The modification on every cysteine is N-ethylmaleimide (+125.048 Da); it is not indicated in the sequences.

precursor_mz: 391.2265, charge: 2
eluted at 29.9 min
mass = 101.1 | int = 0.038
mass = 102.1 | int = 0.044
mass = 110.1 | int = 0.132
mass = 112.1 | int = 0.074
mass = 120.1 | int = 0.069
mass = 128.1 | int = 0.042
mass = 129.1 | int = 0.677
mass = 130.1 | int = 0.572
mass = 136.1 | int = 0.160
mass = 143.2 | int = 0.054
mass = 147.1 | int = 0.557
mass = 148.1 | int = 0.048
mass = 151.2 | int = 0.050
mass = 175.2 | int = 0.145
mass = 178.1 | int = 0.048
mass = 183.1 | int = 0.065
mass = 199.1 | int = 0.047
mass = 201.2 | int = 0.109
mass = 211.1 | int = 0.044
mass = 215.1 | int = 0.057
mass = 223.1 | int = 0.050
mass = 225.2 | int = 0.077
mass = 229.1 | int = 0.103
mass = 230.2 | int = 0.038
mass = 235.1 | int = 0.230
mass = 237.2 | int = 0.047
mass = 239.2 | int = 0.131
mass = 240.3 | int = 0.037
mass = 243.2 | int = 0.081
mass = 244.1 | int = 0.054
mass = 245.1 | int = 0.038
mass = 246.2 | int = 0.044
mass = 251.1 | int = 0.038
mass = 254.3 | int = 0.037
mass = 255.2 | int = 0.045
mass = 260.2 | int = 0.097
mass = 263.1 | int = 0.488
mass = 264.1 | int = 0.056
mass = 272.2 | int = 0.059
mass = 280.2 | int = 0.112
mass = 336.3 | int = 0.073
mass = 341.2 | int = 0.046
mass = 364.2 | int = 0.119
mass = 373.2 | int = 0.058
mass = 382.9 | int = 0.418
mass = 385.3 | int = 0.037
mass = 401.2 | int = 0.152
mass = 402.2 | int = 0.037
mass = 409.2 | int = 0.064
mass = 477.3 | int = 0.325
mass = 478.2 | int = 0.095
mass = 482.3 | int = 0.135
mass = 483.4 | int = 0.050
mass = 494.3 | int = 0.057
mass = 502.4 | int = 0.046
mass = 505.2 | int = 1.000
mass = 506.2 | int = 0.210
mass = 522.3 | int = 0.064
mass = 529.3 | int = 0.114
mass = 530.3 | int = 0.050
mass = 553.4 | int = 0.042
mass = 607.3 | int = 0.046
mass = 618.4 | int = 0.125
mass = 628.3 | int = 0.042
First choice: YASSLLK (good, 85%)
Modifications: none
Elemental formula: C36H60N8O11
Calculated mass: 780.4382 Da
Mass error: +0.4 ppm
Share of listed intensity explained: 25%
Backbone bonds with an ion: 5 of 6
Annotated peaks: {"147.1": "y1", "260.2": "y2", "373.2": "y3", "618.4": "y6", "235.1": "b2", "409.2": "b4", "522.3": "b5", "129.1": "y1-H2O", "243.2": "y2-NH3", "529.3": "y5-H2O"}

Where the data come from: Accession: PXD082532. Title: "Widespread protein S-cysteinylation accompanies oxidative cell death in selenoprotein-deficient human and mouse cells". The study covers Homo sapiens and Mus musculus. Conditions of this sample: extract: in-gel tryptic digest. Peptides were produced with trypsin as the protease. Mass spectrometer: Orbitrap Fusion Lumos. Fragmentation method: HCD. Low-resolution MS/MS; allow 0.5 m/z on fragment masses.